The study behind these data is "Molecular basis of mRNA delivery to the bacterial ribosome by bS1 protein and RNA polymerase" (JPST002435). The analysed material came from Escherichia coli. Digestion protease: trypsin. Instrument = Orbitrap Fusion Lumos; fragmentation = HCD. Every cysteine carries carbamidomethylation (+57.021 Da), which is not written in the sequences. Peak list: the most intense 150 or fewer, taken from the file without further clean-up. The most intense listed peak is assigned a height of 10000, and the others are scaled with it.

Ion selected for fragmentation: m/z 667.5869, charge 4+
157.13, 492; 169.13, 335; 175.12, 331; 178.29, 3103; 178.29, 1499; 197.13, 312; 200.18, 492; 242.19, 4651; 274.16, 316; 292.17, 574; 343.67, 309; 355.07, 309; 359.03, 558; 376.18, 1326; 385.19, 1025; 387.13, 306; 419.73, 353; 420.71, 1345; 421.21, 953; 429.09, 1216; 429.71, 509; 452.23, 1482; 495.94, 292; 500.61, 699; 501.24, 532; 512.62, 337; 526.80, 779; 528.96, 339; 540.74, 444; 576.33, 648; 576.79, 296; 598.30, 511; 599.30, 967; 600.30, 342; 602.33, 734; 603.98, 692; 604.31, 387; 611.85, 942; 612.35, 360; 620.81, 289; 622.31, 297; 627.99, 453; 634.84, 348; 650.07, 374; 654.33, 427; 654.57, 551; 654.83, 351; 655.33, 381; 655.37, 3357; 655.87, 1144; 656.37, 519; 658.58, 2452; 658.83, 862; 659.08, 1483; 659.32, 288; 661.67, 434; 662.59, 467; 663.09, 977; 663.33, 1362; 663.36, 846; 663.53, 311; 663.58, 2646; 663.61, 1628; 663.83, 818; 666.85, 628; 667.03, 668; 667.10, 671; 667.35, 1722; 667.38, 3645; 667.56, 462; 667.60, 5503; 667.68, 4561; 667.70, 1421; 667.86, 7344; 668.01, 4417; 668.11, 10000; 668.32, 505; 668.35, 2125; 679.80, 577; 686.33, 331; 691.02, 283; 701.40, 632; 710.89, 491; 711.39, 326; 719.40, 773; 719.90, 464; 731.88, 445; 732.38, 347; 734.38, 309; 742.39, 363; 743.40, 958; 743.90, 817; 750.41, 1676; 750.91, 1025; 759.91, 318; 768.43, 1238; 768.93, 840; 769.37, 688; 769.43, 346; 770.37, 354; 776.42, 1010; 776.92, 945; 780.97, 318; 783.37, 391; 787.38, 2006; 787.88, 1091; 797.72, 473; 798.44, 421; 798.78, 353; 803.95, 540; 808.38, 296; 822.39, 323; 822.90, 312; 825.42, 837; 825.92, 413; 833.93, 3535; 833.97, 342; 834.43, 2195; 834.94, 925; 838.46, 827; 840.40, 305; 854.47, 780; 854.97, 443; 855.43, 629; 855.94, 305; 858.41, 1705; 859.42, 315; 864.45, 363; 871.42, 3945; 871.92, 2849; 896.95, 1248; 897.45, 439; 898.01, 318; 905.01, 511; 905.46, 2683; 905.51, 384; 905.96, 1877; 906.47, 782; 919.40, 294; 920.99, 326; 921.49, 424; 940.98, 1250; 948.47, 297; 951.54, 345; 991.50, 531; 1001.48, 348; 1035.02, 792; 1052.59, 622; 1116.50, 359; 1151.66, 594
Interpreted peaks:
175.12: y1
602.33: y5
701.40: y6
838.46: y7
419.73: y7++
951.54: y8
1052.59: y9
526.80: y9++
1151.66: y10
576.33: y10++
611.85: y11++
655.37: y12++
719.40: y13++
776.42: y14++
833.93: y15++
905.46: y16++
603.98: y16+++
940.98: y17++
991.50: y18++
1035.02: y19++
452.23: b4
599.30: b5
686.33: b6
343.67: b6++
787.38: b7
858.41: b8
429.71: b8++
1001.48: b9
501.24: b9++
1116.50: b10
679.80: b12++
808.38: b15++
710.89: y13-NH3++
825.42: y15-NH3++
896.95: y16-NH3++
769.37: b7-H2O
385.19: b7-H2O++
840.40: b8-H2O
420.71: b8-H2O++
663.09: prec-H2O++++
663.33: prec-NH3++++
421.21: b8-H2O++ iso1
600.30: b5 iso1
604.31: y16+++ iso1
612.35: y11++ iso1
655.87: y12++ iso1
656.37: y12++ iso2
663.58: prec-NH3++++ iso1
663.83: prec-NH3++++ iso2
711.39: y13-NH3++ iso1
719.90: y13++ iso1
770.37: b7-H2O iso1
776.92: y14++ iso1
834.43: y15++ iso1
834.94: y15++ iso2
859.42: b8 iso1
897.45: y16-NH3++ iso1
905.96: y16++ iso1
906.47: y16++ iso2
Best match: HSQVFSTAE[Methyl]DNQSAVTIHVLQGER
ID confidence: 0.90
Modified residues: methylation on E9
Formula: C113H179N35O40
Calculated mass: 2666.3049 Da
Mass error: +5.1 ppm
Bond coverage: 17 of 23
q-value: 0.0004
From protein: Chaperone protein DnaK (dnaK, P0A6Z0)
Location: 422-445
Protein's organism: Escherichia coli
Measured neutral mass: 2666.318 Da